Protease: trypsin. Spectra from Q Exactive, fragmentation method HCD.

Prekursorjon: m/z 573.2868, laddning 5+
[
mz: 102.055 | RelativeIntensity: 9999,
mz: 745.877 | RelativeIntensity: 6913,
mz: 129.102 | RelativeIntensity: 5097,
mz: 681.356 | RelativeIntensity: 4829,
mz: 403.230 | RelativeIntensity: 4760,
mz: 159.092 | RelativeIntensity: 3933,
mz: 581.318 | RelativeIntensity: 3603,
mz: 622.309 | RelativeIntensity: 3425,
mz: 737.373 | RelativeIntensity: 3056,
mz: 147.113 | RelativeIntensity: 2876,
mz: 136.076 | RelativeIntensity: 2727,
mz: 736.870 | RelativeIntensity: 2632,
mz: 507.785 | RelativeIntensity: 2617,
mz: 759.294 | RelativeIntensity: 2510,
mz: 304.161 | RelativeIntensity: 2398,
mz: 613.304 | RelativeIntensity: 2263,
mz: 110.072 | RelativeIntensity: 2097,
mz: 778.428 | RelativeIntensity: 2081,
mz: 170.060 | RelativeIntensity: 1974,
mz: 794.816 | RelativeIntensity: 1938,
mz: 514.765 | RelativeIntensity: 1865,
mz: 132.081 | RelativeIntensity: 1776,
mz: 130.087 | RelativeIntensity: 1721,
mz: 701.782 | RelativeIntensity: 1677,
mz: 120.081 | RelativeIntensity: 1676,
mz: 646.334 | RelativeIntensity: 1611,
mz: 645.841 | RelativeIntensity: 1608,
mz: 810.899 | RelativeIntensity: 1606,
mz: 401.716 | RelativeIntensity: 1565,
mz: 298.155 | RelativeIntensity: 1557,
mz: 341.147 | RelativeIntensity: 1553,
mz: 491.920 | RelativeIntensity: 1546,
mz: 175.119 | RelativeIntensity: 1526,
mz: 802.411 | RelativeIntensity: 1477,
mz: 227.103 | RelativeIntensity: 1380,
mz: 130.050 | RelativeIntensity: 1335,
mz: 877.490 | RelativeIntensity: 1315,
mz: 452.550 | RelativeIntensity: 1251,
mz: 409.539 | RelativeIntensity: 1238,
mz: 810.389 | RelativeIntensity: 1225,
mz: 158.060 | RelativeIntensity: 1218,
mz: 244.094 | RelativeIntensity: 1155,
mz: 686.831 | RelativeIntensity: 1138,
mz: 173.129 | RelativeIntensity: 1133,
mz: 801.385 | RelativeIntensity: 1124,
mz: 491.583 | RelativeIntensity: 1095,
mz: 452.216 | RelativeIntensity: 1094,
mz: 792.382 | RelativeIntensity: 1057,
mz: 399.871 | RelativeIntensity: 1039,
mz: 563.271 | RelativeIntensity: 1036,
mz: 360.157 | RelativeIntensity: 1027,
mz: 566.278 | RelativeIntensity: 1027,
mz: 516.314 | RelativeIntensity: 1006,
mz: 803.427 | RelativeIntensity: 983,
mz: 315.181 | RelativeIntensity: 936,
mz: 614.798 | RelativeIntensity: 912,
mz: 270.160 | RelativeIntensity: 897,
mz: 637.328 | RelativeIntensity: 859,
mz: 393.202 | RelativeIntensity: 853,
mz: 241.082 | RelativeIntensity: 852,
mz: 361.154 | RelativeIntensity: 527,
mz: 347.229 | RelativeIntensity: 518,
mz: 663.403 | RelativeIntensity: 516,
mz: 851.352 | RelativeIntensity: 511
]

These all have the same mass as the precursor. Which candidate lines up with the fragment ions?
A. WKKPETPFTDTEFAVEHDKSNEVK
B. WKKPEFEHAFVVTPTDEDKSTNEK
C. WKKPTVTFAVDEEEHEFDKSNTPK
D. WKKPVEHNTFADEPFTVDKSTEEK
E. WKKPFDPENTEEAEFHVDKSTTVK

Answer: E

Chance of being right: 99%
Explained peaks:
147.11 → y1
347.23 → y3
663.40 → y6
778.43 → y7
877.49 → y8
507.79 → y9^2
581.32 → y10^2
645.84 → y11^2
681.36 → y12^2
745.88 → y13^2
810.39 → y14^2
315.18 → b2
401.72 → b6^2
514.77 → b8^2
622.31 → b10^2
686.83 → b11^2
129.10 → y1-H2O
130.09 → y1-NH3
637.33 → y11-NH3^2
736.87 → y13-H2O^2
737.37 → y13-NH3^2
801.39 → y14-H2O^2
298.16 → b2-NH3
393.20 → b6-NH3^2
563.27 → b9-NH3^2
613.30 → b10-H2O^2
227.10 → internal-PE
244.09 → internal-EN
341.15 → internal-PEN
360.16 → internal-PFD
102.06 → imm(E)
110.07 → imm(H)
120.08 → imm(F)
159.09 → imm(W)